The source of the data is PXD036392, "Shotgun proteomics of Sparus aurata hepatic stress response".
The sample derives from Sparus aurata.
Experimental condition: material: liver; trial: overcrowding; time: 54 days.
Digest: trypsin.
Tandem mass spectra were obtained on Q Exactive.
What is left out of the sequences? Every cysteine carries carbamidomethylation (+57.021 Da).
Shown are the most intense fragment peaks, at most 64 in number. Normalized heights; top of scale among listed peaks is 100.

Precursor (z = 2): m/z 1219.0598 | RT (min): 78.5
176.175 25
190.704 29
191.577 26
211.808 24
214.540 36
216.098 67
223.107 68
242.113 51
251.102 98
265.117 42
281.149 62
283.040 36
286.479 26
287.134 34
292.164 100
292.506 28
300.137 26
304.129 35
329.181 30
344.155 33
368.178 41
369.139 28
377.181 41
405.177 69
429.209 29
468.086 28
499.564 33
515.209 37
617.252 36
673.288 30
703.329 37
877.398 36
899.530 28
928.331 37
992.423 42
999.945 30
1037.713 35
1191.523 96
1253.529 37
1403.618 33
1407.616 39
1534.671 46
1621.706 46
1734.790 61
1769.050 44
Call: GEYKPSGSADQASQQSLYTASYV
Estimated confidence: very likely, 90%
Not ruled out: -
PTMs: none; Precursor mass error: -1.3 ppm; Share of listed intensity explained: 40%; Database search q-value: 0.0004; From protein: Fructose-bisphosphate aldolase B (aldob, P53447); Residues: 341-363; Protein's organism: Sparus aurata; Neutral mass: 2436.105 Da; Peptide ends: one end was not made by the enzyme; Order not fixed by the main ion series: G1-A9, Q11-A12, S13-Q15, Y18-T19, Y22-V23
Fragment annotation: internal GSA = 216.10 | internal PSG = 242.11 | y2 = 281.15 | internal QAS = 287.13 | internal QSL = 329.18 | internal SQQ = 344.16 | y3 = 368.18 | internal PSGSAD = 515.21 | y6 = 703.33 | b9 = 877.40 | b10 = 992.42 | b19++ = 999.95 | b12 = 1191.52 | b15 = 1534.67 | b16 = 1621.71 | b17 = 1734.79